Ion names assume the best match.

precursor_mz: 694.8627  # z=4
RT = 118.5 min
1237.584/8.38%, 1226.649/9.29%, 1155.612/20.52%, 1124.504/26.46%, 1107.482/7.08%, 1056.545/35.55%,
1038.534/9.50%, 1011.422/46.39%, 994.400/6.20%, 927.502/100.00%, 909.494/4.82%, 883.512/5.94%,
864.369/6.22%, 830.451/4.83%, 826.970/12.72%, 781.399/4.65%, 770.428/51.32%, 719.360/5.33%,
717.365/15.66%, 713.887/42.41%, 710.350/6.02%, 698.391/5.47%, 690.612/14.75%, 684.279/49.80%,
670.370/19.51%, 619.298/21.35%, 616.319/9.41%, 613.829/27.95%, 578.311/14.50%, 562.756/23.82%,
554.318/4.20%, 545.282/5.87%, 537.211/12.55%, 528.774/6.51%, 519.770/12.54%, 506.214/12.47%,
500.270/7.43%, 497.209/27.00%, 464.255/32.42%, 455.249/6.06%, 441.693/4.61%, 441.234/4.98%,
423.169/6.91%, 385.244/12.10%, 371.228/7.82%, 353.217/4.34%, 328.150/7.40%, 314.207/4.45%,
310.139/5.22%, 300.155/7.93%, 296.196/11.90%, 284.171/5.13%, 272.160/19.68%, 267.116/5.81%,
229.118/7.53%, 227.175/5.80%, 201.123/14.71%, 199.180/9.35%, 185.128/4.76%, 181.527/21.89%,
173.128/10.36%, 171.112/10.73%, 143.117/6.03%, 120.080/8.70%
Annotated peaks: 284.171 y2 +HK, 545.282 y4 +NF, 616.319 y5 +A, 717.365 y6 +T, 830.451 y7 +L, 927.502 y8 +P, 464.255 y8 2+, 1056.545 y9 +E, 528.774 y9 2+, 1155.612 y10 +V, 578.311 y10 2+, 1226.649 y11 +A, 613.829 y11 2+, 670.370 y12 2+ +L, 713.887 y13 2+ +S, 770.428 y14 2+ +L, 826.970 y15 2+ +L, 883.512 y16 2+ +L, 698.391 y19 3+ +PTE, 423.169 b3 +M(+15.99)FQ, 537.211 b4 +N, 684.279 b5 +F, 1011.422 b8 +PTE, 1124.504 b9 +L, 1237.584 b10 +L, 909.494 y8-H2O, 455.249 y8-H2O 2+, 1038.534 y9-H2O, 519.770 y9-H2O 2+, 864.369 b7-H2O, 994.400 b8-NH3, 1107.482 b9-NH3, 267.116 a2, 690.612 parent-NH3 4+, 143.117 int. AV-CO, 171.112 int. AV, 173.128 int. LS-CO, 185.128 int. LA, 199.180 int. LL-CO, 201.123 int. LS, 227.175 int. LL, 229.118 int. VE, 272.160 int. SLA, 296.196 int. LLS-H2O, 300.155 int. AVE, 310.139 int. PTE-H2O, 314.207 int. LLS, 328.150 int. PTE, 371.228 int. SLAV, 385.244 int. LSLA, 441.234 int. PTEL, 554.318 int. PTELL, 120.080 immonium F
Peptide: M(+15.99)FQNFPTELLLSLAVEPLTANFHK
Conf.: very high, 99%
Chemical formula: C129H198N30O36S; Theoretical neutral mass: 2775.4306 Da; Error: -3.2 ppm; Share of listed intensity explained: 85%; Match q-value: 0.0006; From protein: Gamma-glutamyl hydrolase (GGH, Q92820); Species: Homo sapiens; Neutral mass: 2775.422 Da

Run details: The origin of the sample is Homo sapiens. Sample details: strain: K562; material: whole cells; treatment: in vivo crosslinking with DSBSO; dose: 2 mM DSBSO; extract: DBCO bead affinity enrichment of crosslinked peptides, size exclusion fractionation; fraction: SEC fraction 10. Digestion was done with trypsin. Fragmentation was carried out by HCD, with Orbitrap Eclipse as the instrument.